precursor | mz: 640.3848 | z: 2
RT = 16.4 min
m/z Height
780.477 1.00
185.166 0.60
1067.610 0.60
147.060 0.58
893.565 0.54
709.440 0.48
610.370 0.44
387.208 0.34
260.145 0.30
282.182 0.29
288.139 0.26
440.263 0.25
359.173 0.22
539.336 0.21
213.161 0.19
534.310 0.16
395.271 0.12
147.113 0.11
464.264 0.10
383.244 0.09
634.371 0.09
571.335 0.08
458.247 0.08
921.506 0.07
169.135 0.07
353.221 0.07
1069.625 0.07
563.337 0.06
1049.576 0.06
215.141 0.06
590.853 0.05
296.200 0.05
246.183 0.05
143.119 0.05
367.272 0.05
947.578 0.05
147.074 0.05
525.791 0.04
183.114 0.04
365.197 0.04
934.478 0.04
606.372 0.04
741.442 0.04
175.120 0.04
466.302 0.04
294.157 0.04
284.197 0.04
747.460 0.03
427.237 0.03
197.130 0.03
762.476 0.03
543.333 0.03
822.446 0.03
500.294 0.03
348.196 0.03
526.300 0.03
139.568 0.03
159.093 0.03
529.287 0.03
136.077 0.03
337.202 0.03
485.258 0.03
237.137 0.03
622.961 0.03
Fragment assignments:
147.113 → y1 +K
246.183 → y2 +V
383.244 → y3 +H
440.263 → y4 +G
539.336 → y5 +V
610.370 → y6 +A
709.440 → y7 +V
780.477 → y8 +A
893.565 → y9 +L
1067.610 → y10 +C[Propionamide]
534.310 → y10²⁺
590.853 → y11²⁺ +L
213.161 → b2 +VL
387.208 → b3 +C[Propionamide]
500.294 → b4 +L
571.335 → b5 +A
741.442 → b7 +VA
525.791 → y10-NH3²⁺
185.166 → a2
543.333 → a5
237.137 → int(HV)
260.145 → int(LC[Propionamide]-CO)
284.197 → int(LAV)
288.139 → int(LC[Propionamide])
294.157 → int(VGH)
365.197 → int(AVGH)
458.247 → int(C[Propionamide]LAV)
Interpretation: VLC[Propionamide]LAVAVGHVK
Match probability: 90%
Alternative assignments: -
Formula: C58H102N16O14S | Mass error: +5.3 ppm | Share of listed intensity explained: 69% | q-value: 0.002 | Protein: Large ribosomal subunit protein uL1 (RPL10A, P62906) | Position in protein: 162-173 | Residues whose order the peaks leave open: none

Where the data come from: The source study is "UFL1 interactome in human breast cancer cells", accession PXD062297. Source species: Homo sapiens. Protein cleavage by trypsin. Instrument: Q Exactive (fragmentation by HCD).